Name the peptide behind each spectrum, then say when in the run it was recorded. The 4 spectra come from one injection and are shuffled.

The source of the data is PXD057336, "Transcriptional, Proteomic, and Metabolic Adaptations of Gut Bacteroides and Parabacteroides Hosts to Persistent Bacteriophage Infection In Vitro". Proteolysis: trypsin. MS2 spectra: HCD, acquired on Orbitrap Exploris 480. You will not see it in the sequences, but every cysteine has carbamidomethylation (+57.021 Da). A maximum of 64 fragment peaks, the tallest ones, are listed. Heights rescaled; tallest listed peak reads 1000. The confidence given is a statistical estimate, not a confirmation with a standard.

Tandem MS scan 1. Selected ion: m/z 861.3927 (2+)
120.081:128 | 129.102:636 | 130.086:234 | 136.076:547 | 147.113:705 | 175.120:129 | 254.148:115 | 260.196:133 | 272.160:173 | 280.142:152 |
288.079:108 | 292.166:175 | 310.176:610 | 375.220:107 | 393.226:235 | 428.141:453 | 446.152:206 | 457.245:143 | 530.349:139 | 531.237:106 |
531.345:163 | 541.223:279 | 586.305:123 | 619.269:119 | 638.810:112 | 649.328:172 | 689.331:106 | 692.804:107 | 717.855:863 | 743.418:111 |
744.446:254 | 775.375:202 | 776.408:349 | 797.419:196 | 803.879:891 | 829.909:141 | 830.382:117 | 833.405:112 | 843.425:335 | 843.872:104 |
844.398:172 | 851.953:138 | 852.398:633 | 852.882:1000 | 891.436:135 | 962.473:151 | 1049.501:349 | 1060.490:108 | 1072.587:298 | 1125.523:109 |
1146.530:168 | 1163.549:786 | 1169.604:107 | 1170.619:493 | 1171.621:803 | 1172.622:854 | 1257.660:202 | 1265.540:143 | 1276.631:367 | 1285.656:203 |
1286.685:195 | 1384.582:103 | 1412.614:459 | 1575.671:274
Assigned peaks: 147.113 (y1) | 310.176 (y2) | 457.245 (y3) | 776.408 (y5) | 891.436 (y6) | 962.473 (y7) | 1049.501 (y8) | 1163.549 (y9) | 1276.631 (y10) | 717.855 (y12²⁺) | 775.375 (y13²⁺) | 803.879 (y14²⁺) | 288.079 (b3) | 446.152 (b5) | 1265.540 (b12) | 1412.614 (b13) | 1575.671 (b14) | 129.102 (y1-H2O) | 130.086 (y1-NH3) | 292.166 (y2-H2O) | 1146.530 (y9-NH3) | 428.141 (b5-H2O) | 541.223 (b6-H2O) | 852.882 (prec-NH3²⁺) | 254.148 (int(GTI-H2O)) | 272.160 (int(GTI)) | 120.081 (imm. F) | 136.076 (imm. Y)
Interpretation: N(deam)GDGTINSADRYFYK (99%)
tR = 62.7 min

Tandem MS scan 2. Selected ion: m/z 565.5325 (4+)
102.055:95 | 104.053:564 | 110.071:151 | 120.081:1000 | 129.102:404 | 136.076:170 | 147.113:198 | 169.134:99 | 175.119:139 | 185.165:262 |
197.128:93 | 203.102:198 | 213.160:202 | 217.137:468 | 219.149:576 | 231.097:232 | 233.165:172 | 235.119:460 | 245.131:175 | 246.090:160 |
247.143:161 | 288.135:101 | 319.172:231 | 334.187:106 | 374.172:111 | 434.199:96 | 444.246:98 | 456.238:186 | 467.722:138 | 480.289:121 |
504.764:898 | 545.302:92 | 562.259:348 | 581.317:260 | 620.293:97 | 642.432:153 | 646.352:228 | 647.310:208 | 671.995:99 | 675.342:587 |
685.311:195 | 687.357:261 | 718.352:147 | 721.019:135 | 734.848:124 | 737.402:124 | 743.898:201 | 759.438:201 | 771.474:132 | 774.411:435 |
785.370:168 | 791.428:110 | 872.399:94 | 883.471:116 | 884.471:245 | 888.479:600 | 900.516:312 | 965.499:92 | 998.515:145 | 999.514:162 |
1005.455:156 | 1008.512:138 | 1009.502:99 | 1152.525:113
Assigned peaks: 175.119 (y1) | 319.172 (y3) | 434.199 (y4) | 562.259 (y6) | 675.342 (y7) | 774.411 (y8) | 456.238 (y9²⁺) | 1008.512 (y10) | 504.764 (y10²⁺) | 685.311 (y13²⁺) | 734.848 (y14²⁺) | 785.370 (y15²⁺) | 247.143 (b2) | 791.428 (b7) | 219.149 (a2) | 185.165 (int(VI-CO)) | 213.160 (int(VI)) | 235.119 (int(PH)) | 334.187 (int(PHV)) | 444.246 (int(SDKL)) | 104.053 (imm. M) | 110.071 (imm. H) | 120.081 (imm. F)
Interpretation: VFSDKLTVMDDPHVIGAN(deam)GSR (98%)
tR = 70.6 min

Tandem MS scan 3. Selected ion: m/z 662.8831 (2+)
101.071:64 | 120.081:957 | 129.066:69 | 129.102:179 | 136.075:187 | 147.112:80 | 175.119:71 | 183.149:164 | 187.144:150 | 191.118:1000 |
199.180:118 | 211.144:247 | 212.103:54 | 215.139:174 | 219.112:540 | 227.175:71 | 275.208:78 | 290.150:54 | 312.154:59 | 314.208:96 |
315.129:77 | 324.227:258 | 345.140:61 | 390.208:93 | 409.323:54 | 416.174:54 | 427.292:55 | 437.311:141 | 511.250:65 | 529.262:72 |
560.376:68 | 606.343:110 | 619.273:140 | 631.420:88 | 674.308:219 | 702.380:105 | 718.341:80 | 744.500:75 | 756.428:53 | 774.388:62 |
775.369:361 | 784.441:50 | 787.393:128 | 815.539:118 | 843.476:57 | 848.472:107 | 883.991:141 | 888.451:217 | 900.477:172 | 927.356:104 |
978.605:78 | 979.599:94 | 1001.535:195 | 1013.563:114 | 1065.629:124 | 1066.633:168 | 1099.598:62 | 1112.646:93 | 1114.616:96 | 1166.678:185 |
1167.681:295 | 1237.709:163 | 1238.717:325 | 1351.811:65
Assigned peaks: 175.119 (y1) | 390.208 (y3) | 619.273 (y6) | 718.341 (y7) | 775.369 (y8) | 888.451 (y9) | 1001.535 (y10) | 1114.616 (y11) | 606.343 (y12²⁺) | 211.144 (b2) | 324.227 (b3) | 437.311 (b4) | 183.149 (a2)
Interpretation: IPILLGVGGN(deam)NTR (95%)
tR = 87.0 min

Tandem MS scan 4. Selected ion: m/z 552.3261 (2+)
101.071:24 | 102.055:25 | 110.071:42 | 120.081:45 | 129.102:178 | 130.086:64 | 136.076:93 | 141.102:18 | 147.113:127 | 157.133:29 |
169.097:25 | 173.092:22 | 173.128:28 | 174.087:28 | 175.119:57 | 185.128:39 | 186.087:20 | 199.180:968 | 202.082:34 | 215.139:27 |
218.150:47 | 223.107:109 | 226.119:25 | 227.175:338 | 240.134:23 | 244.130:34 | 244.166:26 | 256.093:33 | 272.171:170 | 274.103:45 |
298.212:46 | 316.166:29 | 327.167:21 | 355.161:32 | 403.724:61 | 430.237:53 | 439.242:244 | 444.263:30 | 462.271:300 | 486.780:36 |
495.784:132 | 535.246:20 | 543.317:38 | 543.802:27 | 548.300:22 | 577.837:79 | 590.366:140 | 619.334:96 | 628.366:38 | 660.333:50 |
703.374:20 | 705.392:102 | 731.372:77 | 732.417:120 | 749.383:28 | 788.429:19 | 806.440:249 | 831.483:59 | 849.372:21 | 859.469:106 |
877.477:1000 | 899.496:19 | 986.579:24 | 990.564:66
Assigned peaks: 147.113 (y1) | 218.150 (y2) | 462.271 (y4) | 590.366 (y5) | 705.392 (y6) | 806.440 (y7) | 403.724 (y7²⁺) | 877.477 (y8) | 439.242 (y8²⁺) | 990.564 (y9) | 495.784 (y9²⁺) | 227.175 (b2) | 298.212 (b3) | 129.102 (y1-H2O) | 130.086 (y1-NH3) | 444.263 (y4-H2O) | 788.429 (y7-H2O) | 859.469 (y8-H2O) | 430.237 (y8-H2O²⁺) | 486.780 (y9-H2O²⁺) | 199.180 (a2) | 543.317 (prec-H2O²⁺) | 157.133 (int(IA-CO)) | 173.092 (int(AT)) | 185.128 (int(IA)) | 244.130 (int(DK)) | 316.166 (int(PFA)) | 120.081 (imm. F)
Interpretation: LIATDKPFAK (99%)
tR = 51.7 min